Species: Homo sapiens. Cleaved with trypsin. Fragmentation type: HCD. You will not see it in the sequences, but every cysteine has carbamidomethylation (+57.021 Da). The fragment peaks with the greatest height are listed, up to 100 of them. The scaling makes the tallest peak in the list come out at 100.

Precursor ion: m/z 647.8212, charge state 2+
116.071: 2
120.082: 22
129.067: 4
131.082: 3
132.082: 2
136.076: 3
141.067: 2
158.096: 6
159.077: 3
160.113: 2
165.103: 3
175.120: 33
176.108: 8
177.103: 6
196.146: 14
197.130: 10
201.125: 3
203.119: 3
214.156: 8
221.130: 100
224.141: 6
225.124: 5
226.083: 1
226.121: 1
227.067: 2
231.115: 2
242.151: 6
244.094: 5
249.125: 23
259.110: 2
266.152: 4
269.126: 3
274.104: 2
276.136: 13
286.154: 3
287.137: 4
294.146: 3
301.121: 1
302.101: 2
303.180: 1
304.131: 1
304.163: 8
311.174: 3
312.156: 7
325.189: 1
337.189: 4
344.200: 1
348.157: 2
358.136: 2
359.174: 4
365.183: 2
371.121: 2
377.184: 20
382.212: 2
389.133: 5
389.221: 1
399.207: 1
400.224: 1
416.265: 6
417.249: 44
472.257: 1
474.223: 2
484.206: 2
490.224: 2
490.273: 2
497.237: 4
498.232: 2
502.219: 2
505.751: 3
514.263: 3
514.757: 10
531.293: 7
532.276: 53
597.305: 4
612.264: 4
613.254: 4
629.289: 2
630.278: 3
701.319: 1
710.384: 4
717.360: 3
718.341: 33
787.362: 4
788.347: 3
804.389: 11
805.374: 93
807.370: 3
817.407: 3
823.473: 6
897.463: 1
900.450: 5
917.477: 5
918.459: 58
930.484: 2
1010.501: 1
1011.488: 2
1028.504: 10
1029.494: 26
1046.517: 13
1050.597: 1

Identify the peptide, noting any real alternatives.
1. TFQLSADDIQ[Deamidated]R (secure, 99%)

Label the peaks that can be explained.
[(175.120, "y1"), (304.163, "y2"), (417.249, "y3"), (532.276, "y4"), (718.341, "y6"), (805.374, "y7"), (918.459, "y8"), (1046.517, "y9"), (249.125, "b2"), (377.184, "b3"), (490.273, "b4"), (158.096, "y1-NH3"), (286.154, "y2-H2O"), (287.137, "y2-NH3"), (400.224, "y3-NH3"), (514.263, "y4-H2O"), (629.289, "y5-H2O"), (630.278, "y5-NH3"), (701.319, "y6-NH3"), (787.362, "y7-H2O"), (788.347, "y7-NH3"), (900.450, "y8-H2O"), (1028.504, "y9-H2O"), (1029.494, "y9-NH3"), (514.757, "y9-H2O²⁺"), (231.115, "b2-H2O"), (359.174, "b3-H2O"), (472.257, "b4-H2O"), (221.130, "a2"), (131.082, "internal SA-CO"), (141.067, "internal SA-H2O"), (159.077, "internal SA"), (201.125, "internal LS"), (214.156, "internal QL-CO"), (242.151, "internal QL"), (274.104, "internal SAD"), (276.136, "internal FQ"), (302.101, "internal ADD"), (389.133, "internal SADD"), (389.221, "internal FQL"), (120.082, "imm. F")]

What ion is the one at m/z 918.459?
The ion at m/z 918.459 is y8, corresponding to the last 8 residues (LSADDIQR), charge 1+.